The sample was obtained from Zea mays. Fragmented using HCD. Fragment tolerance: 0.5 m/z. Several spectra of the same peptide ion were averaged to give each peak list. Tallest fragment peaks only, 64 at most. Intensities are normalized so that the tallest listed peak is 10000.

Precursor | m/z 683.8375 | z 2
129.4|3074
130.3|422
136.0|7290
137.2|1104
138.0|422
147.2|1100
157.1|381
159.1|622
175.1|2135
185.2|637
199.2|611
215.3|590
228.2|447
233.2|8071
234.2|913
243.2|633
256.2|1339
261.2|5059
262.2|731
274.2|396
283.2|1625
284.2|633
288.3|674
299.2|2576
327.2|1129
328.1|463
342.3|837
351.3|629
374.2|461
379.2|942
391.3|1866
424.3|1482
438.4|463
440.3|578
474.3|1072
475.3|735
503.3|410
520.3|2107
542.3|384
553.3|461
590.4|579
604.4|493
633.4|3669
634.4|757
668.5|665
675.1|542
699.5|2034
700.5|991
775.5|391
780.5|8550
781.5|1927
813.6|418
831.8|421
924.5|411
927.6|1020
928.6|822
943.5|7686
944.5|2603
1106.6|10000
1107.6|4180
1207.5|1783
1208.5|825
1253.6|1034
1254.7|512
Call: LFYYFIESER - 99%
PTMs: none; Explained intensity: 66%; Bonds covered: 8 of 9
Fragment annotation: immonium Y 136.0, y1-H2O 157.1, y1 175.1, a2 233.2, b2-H2O 243.2, b2 261.2, y3-NH3 374.2, y3 391.3, b3 424.3, y4-NH3 503.3, y4 520.3, y5 633.4, y5+i 634.4, precursor-H2O^2 675.1, y6 780.5, y6+i 781.5, y7 943.5, y7+i 944.5, y8 1106.6, y8+i 1107.6, y9 1253.6, y9+i 1254.7